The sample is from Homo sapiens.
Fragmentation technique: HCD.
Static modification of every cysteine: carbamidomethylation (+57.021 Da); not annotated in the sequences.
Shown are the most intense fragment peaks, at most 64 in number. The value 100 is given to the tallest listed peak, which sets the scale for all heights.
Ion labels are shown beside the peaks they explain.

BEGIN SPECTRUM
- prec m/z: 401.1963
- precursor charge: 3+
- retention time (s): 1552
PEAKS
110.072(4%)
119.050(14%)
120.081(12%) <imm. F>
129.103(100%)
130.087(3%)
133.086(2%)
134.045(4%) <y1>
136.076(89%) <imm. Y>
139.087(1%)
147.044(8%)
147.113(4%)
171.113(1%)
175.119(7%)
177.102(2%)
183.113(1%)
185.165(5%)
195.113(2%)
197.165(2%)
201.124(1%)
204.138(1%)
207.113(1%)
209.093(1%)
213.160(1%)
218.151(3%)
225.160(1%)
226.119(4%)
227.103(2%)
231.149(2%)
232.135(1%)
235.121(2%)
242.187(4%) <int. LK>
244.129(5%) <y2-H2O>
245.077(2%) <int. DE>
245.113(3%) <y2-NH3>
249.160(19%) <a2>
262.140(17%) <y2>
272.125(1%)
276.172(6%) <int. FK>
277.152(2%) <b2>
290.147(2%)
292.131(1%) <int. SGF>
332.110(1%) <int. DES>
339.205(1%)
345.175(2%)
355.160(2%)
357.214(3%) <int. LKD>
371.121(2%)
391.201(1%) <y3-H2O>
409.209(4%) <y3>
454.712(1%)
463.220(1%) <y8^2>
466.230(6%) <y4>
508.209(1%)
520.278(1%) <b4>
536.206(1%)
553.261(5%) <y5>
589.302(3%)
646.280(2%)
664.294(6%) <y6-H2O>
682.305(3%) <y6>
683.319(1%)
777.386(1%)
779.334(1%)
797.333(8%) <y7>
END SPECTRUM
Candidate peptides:
  YLKDESGFKD - 0.99
Formula: C54H80N12O19 | Theoretical neutral mass: 1200.5663 Da | Precursor error: +0.7 ppm | Matched intensity: 50% | Measured neutral mass: 1200.567 Da | Residues whose order the peaks leave open: Y1-L2